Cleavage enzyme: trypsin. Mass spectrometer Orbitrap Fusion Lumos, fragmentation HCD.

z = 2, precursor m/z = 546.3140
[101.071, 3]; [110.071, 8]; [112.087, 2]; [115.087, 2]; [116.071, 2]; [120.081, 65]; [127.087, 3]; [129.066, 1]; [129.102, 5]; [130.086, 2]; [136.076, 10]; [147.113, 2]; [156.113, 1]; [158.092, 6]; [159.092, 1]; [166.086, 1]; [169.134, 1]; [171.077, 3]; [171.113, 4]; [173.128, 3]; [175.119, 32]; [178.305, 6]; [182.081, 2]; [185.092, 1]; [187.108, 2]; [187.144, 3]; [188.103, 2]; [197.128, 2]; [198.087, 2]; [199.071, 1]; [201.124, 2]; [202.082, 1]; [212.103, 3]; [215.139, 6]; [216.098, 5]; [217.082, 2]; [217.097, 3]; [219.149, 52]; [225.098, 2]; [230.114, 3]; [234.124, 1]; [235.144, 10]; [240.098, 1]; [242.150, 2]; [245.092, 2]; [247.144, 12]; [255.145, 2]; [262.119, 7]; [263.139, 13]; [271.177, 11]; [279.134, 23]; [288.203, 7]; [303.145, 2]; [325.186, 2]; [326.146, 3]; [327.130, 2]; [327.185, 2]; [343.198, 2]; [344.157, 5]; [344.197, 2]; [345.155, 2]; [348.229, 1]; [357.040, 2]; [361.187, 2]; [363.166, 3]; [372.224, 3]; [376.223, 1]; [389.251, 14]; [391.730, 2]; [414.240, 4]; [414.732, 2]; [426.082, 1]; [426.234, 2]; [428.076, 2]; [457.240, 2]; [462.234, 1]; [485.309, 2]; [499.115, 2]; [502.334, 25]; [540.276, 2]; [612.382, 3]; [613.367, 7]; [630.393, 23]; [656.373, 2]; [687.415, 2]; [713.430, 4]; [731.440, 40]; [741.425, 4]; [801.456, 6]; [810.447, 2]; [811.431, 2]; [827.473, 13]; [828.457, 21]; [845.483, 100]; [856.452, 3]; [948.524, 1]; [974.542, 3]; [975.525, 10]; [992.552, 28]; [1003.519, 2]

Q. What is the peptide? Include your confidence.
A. VFNTQLTIR (confidence 99%)

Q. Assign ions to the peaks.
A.
845.483	y7
120.081	immonium F
219.149	a2
731.440	y6
175.119	y1
992.552	y8
502.334	y4
630.393	y5
828.457	y7-NH3
389.251	y3
827.473	y7-H2O
247.144	b2
271.177	y2-NH3
975.525	y8-NH3
262.119	internal FN
288.203	y2
613.367	y5-NH3
158.092	y1-NH3
215.139	internal LT
216.098	internal NT
344.157	b3-NH3
414.240	y7-H2O++
713.430	y6-H2O
230.114	internal TQ
187.144	internal LT-CO
212.103	internal TQ-H2O
372.224	y3-NH3
974.542	y8-H2O
612.382	y5-H2O
363.166	internal FNT
101.071	immonium Q
188.103	internal NT-CO
343.198	internal TQL
197.128	internal LT-H2O
485.309	y4-NH3
345.155	internal FNT-H2O
361.187	b3
457.240	internal NTQL
198.087	internal NT-H2O
112.087	immonium R-NH3
325.186	internal TQL-H2O
414.732	y7-NH3++
242.150	internal QL
234.124	internal FN-CO
462.234	b4

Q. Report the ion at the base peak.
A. The ion y7 accounts for m/z 845.483: the last 7 residues (NTQLTIR), charge 1+.

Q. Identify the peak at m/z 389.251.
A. m/z 389.251, ion y3, the last 3 residues (TIR), charge 1+.

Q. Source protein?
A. Discoidal lipoprotein and beta-glucan binding protein (A0A7T1ND56), residues 3554 to 3562; the same sequence is also encoded elsewhere (other genes: 1).